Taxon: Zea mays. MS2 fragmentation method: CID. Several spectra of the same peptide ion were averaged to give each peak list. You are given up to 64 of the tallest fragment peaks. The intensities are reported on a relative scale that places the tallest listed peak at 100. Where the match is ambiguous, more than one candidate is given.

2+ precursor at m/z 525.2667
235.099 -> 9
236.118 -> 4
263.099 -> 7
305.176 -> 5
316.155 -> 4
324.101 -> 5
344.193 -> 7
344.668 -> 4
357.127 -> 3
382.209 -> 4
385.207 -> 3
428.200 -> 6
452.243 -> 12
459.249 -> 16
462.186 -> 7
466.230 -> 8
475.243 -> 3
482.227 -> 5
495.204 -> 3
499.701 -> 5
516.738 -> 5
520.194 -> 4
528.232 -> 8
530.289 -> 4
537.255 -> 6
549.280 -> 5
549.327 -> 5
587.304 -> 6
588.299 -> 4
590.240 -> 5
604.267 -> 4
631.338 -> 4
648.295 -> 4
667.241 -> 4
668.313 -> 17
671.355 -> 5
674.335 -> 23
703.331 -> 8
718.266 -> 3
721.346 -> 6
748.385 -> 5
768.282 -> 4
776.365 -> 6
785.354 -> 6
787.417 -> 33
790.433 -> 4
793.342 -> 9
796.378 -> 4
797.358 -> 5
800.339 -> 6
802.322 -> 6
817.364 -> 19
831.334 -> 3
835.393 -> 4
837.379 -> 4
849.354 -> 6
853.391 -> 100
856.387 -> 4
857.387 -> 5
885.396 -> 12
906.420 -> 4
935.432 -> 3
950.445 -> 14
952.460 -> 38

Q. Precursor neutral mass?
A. 1048.519 Da, obtained as 2 × (m/z − 1.00728).

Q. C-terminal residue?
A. That is lysine (K).

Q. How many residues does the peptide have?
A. 10 residues long.

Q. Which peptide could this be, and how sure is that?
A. {"PVGQSEFGTK": 0.99}

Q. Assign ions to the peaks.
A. 305.18 (y3); 452.24 (y4); 516.74 (parent-NH3²⁺); 668.31 (y6); 796.38 (y7); 835.39 (y8-H2O); 853.39 (y8); 885.40 (b9-H2O); 935.43 (y9-NH3); 952.46 (y9)

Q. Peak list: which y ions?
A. y3, y4, y6, y7, y8 and y9.

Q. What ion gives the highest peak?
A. Ion: y8. m/z: 853.391. Corresponds to the last 8 residues (GQSEFGTK), charge 1+.

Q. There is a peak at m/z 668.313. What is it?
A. The signal at m/z 668.313 corresponds to y6, namely the last 6 residues (SEFGTK), charge 1+.